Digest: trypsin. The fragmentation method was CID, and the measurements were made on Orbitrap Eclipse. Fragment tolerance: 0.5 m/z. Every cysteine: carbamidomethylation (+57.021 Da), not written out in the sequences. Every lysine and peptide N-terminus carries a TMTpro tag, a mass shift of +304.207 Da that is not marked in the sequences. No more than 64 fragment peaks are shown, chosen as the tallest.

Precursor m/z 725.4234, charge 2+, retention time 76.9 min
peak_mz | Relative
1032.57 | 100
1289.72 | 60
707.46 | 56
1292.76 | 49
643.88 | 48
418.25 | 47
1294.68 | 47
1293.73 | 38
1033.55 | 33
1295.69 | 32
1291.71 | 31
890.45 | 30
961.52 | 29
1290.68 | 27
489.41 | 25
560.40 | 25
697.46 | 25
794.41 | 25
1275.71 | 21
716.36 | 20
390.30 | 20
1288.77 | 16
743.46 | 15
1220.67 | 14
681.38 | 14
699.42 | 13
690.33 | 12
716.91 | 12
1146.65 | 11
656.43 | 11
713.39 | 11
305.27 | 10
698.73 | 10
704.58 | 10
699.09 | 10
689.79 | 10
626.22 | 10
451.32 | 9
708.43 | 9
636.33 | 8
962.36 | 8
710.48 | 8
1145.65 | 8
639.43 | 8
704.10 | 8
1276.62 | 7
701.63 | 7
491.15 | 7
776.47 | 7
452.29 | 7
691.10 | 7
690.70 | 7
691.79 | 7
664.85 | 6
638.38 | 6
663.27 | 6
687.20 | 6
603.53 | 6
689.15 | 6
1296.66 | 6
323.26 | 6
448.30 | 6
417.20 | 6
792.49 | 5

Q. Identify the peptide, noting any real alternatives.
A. IAAFSPAAIER - high, 99%

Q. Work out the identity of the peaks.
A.
- 1032.57: y10
- 707.46: b4
- 418.25: b1
- 890.45: y8
- 961.52: y9
- 489.41: b2
- 560.40: b3
- 794.41: b5
- 1275.71: b10
- 716.36: parent-18^2
- 390.30: a1
- 743.46: y7
- 1146.65: b9
- 656.43: y6
- 708.43: b4 isotope
- 962.36: y9 isotope
- 639.43: y6-17
- 1276.62: b10 isotope
- 776.47: b5-18
- 638.38: y6-18
- 417.20: y3

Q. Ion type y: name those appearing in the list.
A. y3, y6, y7, y8, y9 and y10.

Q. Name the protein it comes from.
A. Phosphoserine aminotransferase (serC, A0A291QAX7), residues 206 to 216.